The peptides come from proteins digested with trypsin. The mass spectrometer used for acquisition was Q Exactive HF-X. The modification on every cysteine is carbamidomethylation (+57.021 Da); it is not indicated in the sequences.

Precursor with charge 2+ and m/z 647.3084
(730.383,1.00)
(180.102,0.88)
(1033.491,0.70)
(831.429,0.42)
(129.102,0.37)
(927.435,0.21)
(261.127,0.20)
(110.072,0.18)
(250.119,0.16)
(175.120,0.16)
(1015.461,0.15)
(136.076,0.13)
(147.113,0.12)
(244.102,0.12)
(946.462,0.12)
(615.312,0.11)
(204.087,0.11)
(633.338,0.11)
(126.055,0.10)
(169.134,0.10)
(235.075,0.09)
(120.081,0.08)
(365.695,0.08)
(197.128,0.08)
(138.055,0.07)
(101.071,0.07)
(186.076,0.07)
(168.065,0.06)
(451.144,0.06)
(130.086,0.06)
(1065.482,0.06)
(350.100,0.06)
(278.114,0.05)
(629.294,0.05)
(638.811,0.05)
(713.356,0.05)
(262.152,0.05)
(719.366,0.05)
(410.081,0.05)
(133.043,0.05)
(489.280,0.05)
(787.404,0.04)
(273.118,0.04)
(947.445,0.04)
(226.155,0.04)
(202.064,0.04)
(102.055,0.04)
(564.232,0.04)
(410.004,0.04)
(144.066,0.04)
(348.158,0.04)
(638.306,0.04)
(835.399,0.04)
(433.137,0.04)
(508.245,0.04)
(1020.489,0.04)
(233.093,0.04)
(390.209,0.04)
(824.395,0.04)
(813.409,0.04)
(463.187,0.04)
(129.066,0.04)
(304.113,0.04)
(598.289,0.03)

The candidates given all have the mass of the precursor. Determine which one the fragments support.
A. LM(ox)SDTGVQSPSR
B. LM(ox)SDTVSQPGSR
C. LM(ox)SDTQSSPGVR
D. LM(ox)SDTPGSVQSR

D

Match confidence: 99%
Interpreted peaks: 101.071 imm. Q; 175.120 y1; 197.128 b2-CH4SO; 235.075 internal-M(ox)S; 261.127 b2; 262.152 y2; 304.113 internal-SDT; 348.158 b3; 350.100 internal-M(ox)SD; 365.695 y7++; 390.209 y3; 463.187 b4; 489.280 y4; 508.245 y10-H2O++; 564.232 b5; 615.312 y6-H2O; 633.338 y6; 638.306 precursor-H2O++; 638.811 precursor-H2O++ iso1; 713.356 y7-NH3; 730.383 y7; 813.409 y8-H2O; 831.429 y8; 946.462 y9; 1033.491 y10